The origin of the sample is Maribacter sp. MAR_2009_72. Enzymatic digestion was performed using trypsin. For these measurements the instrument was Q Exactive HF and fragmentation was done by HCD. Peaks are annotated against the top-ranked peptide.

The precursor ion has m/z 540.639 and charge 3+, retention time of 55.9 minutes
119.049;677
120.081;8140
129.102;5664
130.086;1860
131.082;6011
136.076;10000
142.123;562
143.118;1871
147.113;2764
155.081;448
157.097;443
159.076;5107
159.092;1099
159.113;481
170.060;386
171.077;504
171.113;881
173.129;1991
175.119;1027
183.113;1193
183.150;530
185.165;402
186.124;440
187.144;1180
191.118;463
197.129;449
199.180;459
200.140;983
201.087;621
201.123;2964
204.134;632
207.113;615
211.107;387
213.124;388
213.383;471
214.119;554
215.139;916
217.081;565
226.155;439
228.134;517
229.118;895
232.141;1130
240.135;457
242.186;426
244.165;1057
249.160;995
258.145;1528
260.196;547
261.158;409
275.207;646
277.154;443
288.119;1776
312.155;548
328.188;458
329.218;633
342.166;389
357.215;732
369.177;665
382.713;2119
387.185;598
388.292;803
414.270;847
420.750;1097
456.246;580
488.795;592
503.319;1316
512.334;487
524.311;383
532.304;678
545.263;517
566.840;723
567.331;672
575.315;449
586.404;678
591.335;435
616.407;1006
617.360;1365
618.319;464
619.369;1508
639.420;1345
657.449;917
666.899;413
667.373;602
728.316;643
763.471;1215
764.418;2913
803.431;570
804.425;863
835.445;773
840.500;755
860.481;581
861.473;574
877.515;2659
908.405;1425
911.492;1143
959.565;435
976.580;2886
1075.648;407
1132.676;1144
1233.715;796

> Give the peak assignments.
  147.113 y1
  275.207 y2
  388.292 y3
  503.319 y4
  616.407 y5
  763.471 y6
  877.515 y7
  976.580 y8
  488.795 y8 2+
  1075.648 y9
  1132.676 y10
  566.840 y10 2+
  1233.715 y11
  617.360 y11 2+
  666.899 y12 2+
  159.076 b2
  288.119 b3
  387.185 b4
  129.102 y1-H2O
  130.086 y1-NH3
  860.481 y7-NH3
  959.565 y8-NH3
  369.177 b4-H2O
  131.082 a2
  240.135 int. VTG-H2O
  258.145 int. VTG
  357.215 int. DLK
  120.081 Imm-F

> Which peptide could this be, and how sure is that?
SAEVTGVVNFIDLKK
Confidence: 99%